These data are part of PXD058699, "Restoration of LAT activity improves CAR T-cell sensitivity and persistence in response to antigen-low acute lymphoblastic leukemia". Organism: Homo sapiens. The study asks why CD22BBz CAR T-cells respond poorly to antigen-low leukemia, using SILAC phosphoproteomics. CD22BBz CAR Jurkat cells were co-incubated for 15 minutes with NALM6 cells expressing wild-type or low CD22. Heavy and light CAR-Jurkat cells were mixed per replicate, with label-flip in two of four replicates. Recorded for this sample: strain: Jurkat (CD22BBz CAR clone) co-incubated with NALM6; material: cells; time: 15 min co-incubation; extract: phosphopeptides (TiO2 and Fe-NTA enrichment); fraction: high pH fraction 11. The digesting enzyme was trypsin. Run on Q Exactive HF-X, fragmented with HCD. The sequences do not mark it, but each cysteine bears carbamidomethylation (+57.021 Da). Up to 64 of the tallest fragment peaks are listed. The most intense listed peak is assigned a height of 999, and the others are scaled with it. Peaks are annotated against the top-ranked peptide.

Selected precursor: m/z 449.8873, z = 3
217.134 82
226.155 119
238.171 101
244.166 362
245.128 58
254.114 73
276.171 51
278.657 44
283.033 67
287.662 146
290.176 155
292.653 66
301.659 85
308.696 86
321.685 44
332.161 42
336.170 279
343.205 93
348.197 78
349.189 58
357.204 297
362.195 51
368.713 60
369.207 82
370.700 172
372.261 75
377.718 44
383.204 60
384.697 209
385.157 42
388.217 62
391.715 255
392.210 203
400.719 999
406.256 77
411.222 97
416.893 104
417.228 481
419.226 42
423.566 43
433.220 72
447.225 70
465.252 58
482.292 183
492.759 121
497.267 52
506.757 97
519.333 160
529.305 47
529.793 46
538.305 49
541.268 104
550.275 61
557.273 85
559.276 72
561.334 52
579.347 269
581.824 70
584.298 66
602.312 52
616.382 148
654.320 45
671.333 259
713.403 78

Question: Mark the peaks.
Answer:
238.171: y2
482.292: y4
579.347: y5
290.176: y5^2
465.252: b4
602.312: b5
301.659: b5^2
385.157: b6^2
561.334: y5-18
538.305: y9-98^2
581.824: y10-98^2
584.298: b5-18
292.653: b5-18^2
671.333: b6-98
336.170: b6-98^2
384.697: b7-98^2
433.220: b8-98^2
506.757: b9-98^2
550.275: b10-98^2
417.228: prec-98^3
332.161: int PFS

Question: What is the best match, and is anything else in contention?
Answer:
#1 SSQR[Label:13C(6)]HS[Phospho]PPFSK[Label:2H(4)], near certain

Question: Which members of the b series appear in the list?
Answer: b4, b5 and b6.

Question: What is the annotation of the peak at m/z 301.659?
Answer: Peak at m/z 301.659, assigned b5^2: the first 5 residues (SSQRH), charge 2+.

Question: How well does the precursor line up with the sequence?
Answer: The theoretical value, m/z 449.8865, yields a relative error of +1.7 ppm.